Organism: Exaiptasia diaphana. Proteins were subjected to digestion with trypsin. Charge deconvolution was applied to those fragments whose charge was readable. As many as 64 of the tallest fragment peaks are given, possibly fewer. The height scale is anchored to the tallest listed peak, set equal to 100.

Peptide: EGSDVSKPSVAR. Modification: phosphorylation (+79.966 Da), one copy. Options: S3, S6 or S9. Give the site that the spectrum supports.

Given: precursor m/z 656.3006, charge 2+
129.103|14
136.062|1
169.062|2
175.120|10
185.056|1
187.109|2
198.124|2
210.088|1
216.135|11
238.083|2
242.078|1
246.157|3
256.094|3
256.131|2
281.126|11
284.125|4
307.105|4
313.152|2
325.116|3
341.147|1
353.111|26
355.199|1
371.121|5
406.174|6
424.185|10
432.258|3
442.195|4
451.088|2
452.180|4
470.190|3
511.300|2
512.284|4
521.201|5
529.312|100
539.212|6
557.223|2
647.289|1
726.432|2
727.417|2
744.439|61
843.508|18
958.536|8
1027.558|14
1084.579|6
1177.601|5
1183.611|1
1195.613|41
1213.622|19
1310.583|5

S3 accounts for y7 at 744.439, y8 at 843.508 and y9 at 958.536, which S6 cannot do. S3 accounts for y5 at 529.312, y7 at 744.439 and y8 at 843.508, which S9 cannot do. The site is S3: EGS(ph)DVSKPSVAR.

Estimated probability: 99%
Annotation: y1 (175.120), y2 (246.157), y4 (432.258), y5 (529.312), y7 (744.439), y8 (843.508), y9 (958.536), y5-H2O (511.300), y5-NH3 (512.284), y7-H2O (726.432), y7-NH3 (727.417), y10-H3PO4 (1027.558), y11-H3PO4 (1084.579), b2-H2O (169.062), b3-H3PO4 (256.094), b4-H3PO4 (371.121), b4-H2O (451.088), b5-H3PO4 (470.190), b6-H3PO4 (557.223), internal VS (187.109), internal SK-H2O (198.124), internal SK (216.135), internal PSVA (355.199)